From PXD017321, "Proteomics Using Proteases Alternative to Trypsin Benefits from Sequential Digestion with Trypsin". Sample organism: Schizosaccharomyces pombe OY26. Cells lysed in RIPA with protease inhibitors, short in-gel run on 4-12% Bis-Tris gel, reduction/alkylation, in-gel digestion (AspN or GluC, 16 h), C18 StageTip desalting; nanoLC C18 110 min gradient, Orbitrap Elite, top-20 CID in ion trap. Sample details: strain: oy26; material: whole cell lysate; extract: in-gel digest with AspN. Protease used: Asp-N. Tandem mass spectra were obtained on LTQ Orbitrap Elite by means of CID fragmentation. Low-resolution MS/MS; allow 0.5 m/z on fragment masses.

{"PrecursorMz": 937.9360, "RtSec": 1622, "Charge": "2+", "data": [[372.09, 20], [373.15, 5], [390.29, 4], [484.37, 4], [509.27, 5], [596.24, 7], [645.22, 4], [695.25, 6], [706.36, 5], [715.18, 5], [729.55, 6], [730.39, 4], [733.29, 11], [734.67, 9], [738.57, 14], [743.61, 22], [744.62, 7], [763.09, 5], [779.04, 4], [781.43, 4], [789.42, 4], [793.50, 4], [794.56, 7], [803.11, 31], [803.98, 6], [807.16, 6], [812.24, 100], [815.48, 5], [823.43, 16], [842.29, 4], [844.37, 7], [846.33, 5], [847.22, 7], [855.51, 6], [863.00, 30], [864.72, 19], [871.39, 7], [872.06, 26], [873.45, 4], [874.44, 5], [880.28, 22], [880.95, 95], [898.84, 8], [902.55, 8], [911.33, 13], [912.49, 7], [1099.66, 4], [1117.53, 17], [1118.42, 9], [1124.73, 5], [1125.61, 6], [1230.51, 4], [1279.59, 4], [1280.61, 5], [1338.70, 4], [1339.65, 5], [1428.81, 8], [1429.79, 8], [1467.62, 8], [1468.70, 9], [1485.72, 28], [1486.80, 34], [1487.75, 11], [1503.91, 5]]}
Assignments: y3 or b3-H2O 372.09, b3 390.29, y4 509.27, y5 596.24, b6 645.22, y6 733.29, y14²⁺ or b14-H2O²⁺ 743.61, y15-H2O²⁺ 803.11, y15²⁺ 812.24, b8 815.48, y7-NH3 844.37, y16²⁺ 880.28, y10 1117.53, y10 isotope 1118.42, b11-NH3 1125.61, y11 1230.51, b12 1279.59, a13 1338.70, y13 1428.81, y13 isotope 1429.79, y14-H2O 1467.62, y14-NH3 1468.70, y14 1485.72
Sequence: DHHGPTLGAKQHSHSHE (99%)
Modified residues: none; Formula: C78H115N29O26; Explained intensity: 44%; Protein match: Zinc-regulated transporter 1 (zrt1, O94639); Organism: Schizosaccharomyces pombe